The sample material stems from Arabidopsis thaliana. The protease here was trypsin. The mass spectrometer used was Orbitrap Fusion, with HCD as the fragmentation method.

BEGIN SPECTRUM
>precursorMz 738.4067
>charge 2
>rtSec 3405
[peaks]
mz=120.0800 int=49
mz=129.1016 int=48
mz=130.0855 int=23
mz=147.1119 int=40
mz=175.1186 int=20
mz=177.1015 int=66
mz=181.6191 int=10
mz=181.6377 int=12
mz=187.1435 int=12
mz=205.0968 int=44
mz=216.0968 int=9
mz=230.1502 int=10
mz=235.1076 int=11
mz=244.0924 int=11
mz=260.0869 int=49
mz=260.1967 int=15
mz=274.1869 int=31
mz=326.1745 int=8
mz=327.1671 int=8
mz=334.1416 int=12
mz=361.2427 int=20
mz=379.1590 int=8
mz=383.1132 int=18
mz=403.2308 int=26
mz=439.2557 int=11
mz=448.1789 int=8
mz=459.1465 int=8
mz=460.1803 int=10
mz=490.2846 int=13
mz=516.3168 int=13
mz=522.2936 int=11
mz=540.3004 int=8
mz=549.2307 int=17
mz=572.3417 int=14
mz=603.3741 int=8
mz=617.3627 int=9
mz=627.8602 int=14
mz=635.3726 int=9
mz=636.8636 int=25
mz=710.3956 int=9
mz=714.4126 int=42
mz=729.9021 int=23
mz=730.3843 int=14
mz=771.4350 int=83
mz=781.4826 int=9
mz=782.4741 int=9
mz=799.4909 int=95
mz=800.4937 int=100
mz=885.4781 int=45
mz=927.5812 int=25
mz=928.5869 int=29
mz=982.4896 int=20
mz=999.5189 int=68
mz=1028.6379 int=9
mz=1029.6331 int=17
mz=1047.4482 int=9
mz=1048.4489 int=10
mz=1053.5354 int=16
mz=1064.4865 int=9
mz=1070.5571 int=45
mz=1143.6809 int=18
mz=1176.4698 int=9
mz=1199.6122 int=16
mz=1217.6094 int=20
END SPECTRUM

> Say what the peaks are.
y1 = 147.1119, y2 = 260.1967, y3 = 361.2427, y4 = 490.2846, y5 = 603.3741, y7 = 799.4909, y8 = 927.5812, y9 = 1028.6379, b2 = 205.0968, b3 = 334.1416, b4 = 448.1789, b5 = 549.2307, y1-H2O = 129.1016, y1-NH3 = 130.0855, y7-H2O = 781.4826, y7-NH3 = 782.4741, y11-NH3^2 = 627.8602, b11-NH3 = 1199.6122, a2 = 177.1015, precursor-NH3^2 = 729.9021, internal PVLE = 439.2557, internal PVLET = 540.3004, imm. F = 120.0800

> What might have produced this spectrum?
1. GFENTKPVLETIK, probability 99%

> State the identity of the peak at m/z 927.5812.
The peak at m/z 927.5812 comes from y8, that is, the last 8 residues (KPVLETIK), charge 1+.

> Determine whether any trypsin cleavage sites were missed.
Missed sites: 0.

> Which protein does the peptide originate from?
Dienelactone hydrolase domain-containing protein (At3g23600, A0A654FBX6), residues 102 to 114; it is shared, with other genes numbering 2.

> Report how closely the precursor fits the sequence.
The calculated m/z is 738.4088, so the error is -2.9 ppm.